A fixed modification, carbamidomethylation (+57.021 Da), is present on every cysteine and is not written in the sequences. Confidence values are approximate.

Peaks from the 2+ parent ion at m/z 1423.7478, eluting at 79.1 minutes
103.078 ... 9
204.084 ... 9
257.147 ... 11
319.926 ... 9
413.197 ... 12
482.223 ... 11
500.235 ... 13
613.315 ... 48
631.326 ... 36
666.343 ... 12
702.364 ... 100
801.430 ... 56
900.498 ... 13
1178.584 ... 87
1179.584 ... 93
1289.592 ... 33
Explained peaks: 257.147 is b2; 413.197 is b4-H2O; 500.235 is b5-H2O; 613.315 is b6-H2O; 631.326 is b6; 702.364 is b7; 801.430 is b8; 900.498 is b9; 1178.584 is y10; 1179.584 is y10 iso1
Best match: (ac)-TISSSLAVVDLIDAIQPGCINYDLVK
Conf.: possible, 40%
Next best: none

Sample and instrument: The sample was prepared from Homo sapiens. The sample: run type: fraction series; material: kidney cortex biopsy, pooled; fraction: gel slice 11. Digestion protease: trypsin. Instrument: Q Exactive HF.